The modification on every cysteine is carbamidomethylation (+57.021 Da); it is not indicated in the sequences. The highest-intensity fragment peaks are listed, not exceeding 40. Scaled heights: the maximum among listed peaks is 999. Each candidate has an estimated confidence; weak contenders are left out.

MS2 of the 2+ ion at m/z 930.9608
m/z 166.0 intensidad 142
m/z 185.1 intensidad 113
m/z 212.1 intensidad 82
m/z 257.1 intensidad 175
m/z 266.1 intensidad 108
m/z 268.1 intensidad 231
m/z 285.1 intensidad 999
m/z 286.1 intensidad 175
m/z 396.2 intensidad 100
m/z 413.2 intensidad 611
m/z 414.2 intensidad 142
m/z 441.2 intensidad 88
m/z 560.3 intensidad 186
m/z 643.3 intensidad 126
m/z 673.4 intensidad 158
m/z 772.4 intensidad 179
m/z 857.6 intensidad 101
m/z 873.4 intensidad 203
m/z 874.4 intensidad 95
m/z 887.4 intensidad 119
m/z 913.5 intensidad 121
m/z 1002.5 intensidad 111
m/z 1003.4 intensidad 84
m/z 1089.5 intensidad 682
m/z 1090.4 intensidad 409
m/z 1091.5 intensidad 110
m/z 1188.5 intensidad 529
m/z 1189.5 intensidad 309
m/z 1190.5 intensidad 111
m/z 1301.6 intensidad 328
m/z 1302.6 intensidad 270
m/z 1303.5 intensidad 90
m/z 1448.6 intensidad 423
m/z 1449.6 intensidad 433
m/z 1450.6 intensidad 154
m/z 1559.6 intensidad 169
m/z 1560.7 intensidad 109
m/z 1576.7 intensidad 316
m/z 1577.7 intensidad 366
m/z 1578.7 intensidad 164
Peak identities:
y1 +R(+10) 185.1
y6 643.3
y8 +TE 873.4
y9 +E 1002.5
y10 +S 1089.5
y11 +V 1188.5
y12 +L 1301.6
y13 +F 1448.6
y14 +Q 1576.7
y15^2 +H 857.6
b2 +FH 285.1
b3 +Q 413.2
b4 +F 560.3
b5 +L 673.4
y14-NH3 1559.6
b2-NH3 268.1
b3-NH3 396.2
a2 257.1
y7 or b6 772.4
b3 M+1 414.2
y8 M+1 874.4
y9 M+1 1003.4
y10 M+1 1090.4
y11 M+1 1189.5
y12 M+1 1302.6
y13 M+1 1449.6
y14-NH3 M+1 1560.7
y14 M+1 1577.7
Shortlist:
1. FHQFLVSETESGNISR(+10) (confidence 0.99)
Modifications: a heavy SILAC label on R16
Theoretical neutral mass: 1859.9041 Da
Error: +1.6 ppm
Share of listed intensity explained: 84%
Bond coverage: 10 of 15
Protein's organism: Homo sapiens

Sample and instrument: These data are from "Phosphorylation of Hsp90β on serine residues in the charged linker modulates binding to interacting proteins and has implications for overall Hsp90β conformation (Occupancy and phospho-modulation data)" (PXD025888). The biological material was derived from Homo sapiens. Instrument = Orbitrap Fusion. Fragment tolerance: 0.5 m/z.